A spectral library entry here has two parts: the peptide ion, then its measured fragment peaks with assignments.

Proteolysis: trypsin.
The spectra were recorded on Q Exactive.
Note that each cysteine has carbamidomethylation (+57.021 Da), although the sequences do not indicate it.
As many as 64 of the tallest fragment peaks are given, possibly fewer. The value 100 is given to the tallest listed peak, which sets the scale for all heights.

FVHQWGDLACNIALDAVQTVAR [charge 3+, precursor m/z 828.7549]
175.119 15 y1+
177.501 8
179.023 9
180.901 8
186.208 9
223.524 10
230.387 11
258.055 11
275.080 21 int. CN
320.195 10
338.153 9
339.234 11
384.204 11 b3+
446.272 17 y4+
455.858 9
574.330 46 y5+
580.452 10
610.714 10
635.915 9
651.793 10
673.400 15 y6+
695.855 10
744.435 54 y7+
859.464 68 y8+
952.977 9
960.657 9
972.550 61 y9+
983.472 13 b8+
1043.582 100 y10+
1054.512 21 b9+
1291.046 10
1328.579 12 b11+
1363.961 9
1732.218 11
2008.686 11
Estimated confidence: high, 99%